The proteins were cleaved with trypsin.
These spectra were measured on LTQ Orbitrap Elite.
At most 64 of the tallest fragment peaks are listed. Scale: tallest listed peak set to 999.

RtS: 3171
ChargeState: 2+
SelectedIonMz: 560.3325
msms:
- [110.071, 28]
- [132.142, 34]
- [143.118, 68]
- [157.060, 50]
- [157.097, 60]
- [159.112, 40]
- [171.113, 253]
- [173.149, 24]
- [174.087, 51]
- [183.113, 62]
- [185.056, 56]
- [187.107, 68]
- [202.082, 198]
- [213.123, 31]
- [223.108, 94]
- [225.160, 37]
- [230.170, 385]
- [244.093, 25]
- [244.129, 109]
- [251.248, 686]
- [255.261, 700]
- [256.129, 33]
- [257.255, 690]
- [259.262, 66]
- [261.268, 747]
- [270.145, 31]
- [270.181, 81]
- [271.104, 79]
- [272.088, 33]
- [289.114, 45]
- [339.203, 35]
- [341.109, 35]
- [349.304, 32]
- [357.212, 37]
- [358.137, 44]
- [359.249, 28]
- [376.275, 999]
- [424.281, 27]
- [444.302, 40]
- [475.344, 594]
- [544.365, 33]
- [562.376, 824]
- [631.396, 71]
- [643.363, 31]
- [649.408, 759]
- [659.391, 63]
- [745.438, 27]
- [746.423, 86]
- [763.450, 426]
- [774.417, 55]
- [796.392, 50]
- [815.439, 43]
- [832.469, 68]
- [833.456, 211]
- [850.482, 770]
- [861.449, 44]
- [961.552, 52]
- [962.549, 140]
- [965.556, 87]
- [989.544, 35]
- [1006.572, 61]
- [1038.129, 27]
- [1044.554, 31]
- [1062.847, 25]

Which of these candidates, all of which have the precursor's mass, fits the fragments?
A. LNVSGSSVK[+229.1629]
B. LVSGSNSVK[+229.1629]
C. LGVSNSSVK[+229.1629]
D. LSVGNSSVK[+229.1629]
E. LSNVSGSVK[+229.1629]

Answer: C, LGVSNSSVK[+229.1629].

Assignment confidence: 0.99
Assigned peaks: {"y1": 376.275, "y3": 562.376, "y6": 850.482, "y4": 649.408, "y2": 475.344, "y5": 763.450, "tag ion": 230.170, "b2": 171.113, "y6-NH3": 833.456, "internal SN": 202.082, "internal GVS": 244.129, "y5-NH3": 746.423, "b3": 270.181, "internal SNS-H2O": 271.104, "y4-H2O": 631.396, "internal VS": 187.107, "a2": 143.118, "y6-H2O": 832.469, "y8": 1006.572, "internal GV": 157.097, "internal SN-CO": 174.087, "internal SNS": 289.114, "internal VS-CO": 159.112, "b4": 357.212, "b4-H2O": 339.203, "y8-NH3": 989.544, "y3-H2O": 544.365, "y1-NH3": 359.249, "y5-H2O": 745.438}